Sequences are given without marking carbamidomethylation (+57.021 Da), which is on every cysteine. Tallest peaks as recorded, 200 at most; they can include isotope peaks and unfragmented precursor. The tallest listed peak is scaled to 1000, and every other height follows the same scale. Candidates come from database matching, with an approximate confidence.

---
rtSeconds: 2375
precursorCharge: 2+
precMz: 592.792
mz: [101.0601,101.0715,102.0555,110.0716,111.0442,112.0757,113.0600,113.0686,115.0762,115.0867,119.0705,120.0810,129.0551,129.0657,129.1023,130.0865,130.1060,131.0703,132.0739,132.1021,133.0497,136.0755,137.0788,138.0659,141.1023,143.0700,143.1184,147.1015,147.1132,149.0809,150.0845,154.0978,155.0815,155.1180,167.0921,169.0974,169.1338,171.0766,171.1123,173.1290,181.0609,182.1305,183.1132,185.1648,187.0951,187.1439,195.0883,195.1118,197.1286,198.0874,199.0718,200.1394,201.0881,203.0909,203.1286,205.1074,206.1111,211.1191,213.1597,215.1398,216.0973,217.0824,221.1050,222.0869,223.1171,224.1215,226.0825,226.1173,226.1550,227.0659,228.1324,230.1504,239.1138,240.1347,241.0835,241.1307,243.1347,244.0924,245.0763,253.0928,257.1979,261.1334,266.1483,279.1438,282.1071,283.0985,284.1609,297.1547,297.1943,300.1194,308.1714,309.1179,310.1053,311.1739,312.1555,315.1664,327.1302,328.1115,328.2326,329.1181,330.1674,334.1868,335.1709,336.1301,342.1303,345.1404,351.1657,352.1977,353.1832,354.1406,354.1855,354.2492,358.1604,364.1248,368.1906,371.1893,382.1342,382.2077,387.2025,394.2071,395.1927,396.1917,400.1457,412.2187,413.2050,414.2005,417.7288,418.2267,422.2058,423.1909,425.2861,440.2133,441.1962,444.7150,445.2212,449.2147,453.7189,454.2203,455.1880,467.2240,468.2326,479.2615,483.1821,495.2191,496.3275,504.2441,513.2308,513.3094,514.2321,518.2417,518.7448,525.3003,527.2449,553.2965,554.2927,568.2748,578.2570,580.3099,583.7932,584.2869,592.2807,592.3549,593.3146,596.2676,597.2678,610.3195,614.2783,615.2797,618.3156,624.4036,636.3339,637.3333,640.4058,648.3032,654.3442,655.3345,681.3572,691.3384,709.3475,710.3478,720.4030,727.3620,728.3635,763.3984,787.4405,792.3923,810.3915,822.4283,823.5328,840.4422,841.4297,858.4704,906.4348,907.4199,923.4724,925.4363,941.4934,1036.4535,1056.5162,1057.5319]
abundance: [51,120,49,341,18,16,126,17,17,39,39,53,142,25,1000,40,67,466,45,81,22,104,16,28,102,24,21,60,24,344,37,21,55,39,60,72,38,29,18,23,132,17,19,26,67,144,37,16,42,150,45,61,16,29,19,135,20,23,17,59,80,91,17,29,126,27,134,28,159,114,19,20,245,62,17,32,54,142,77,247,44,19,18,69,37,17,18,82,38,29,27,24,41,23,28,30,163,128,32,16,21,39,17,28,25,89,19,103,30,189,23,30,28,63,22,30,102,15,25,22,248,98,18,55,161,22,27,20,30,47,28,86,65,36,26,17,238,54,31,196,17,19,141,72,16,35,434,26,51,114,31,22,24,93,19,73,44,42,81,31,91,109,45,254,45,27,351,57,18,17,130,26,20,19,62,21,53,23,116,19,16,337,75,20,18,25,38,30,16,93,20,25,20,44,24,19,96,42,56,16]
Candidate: QDTILTHDEL
Reliability: 99%
Mods: none | Formula: C50H81N13O20 | Monoisotopic mass: 1183.5721 Da | Bonds covered: 7 of 9 | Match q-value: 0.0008 | Precursor neutral mass: 1183.569 Da
Fragment assignments: 101.0715: a1; 102.0555: immonium E; 110.0716: immonium H; 132.1021: y1; 216.0973: a2; 226.0825: b2-H2O; 227.0659: b2-NH3; 243.1347: y2-H2O; 244.0924: b2; 312.1555: internal DTI-H2O; 327.1302: b3-H2O; 328.1115: b3-NH3; 329.1181: b3-NH3 13C; 330.1674: internal DTI; 334.1868: internal LTH-H2O; 336.1301: internal THD-H2O; 345.1404: b3; 352.1977: internal LTH; 354.1406: internal THD; 358.1604: y3-H2O; 364.1248: internal HDE-H2O; 382.1342: internal HDE; 440.2133: b4-H2O; 441.1962: b4-NH3; 453.7189: b8-H2O++; 454.2203: b8-H2O++ 13C; 467.2240: internal LTHD; 483.1821: internal THDE; 495.2191: y4-H2O; 513.2308: y4; 514.2321: y4 13C; 518.2417: b9-H2O++; 518.7448: b9-H2O++ 13C; 527.2449: b9++; 553.2965: b5-H2O; 583.7932: parent-H2O++; 596.2676: y5-H2O; 597.2678: y5-H2O 13C; 614.2783: y5; 615.2797: y5 13C; 654.3442: b6-H2O; 655.3345: b6-NH3; 709.3475: y6-H2O; 710.3478: y6-H2O 13C; 727.3620: y6; 728.3635: y6 13C; 792.3923: b7-NH3; 822.4283: y7-H2O; 840.4422: y7; 906.4348: b8-H2O; 907.4199: b8-NH3; 941.4934: y8; 1036.4535: b9-NH3; 1056.5162: y9

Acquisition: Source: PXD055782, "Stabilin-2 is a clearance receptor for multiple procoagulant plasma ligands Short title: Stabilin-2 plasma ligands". Biological source: Homo sapiens. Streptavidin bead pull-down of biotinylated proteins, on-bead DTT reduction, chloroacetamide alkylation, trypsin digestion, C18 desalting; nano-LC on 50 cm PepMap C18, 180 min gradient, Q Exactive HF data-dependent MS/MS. Recorded for this sample: material: cultured cells incubated with human plasma; treatment: human plasma and biotin (TurboID proximity labeling); extract: streptavidin pull-down of biotinylated proteins. Digestion: trypsin. Fragmentation method: HCD.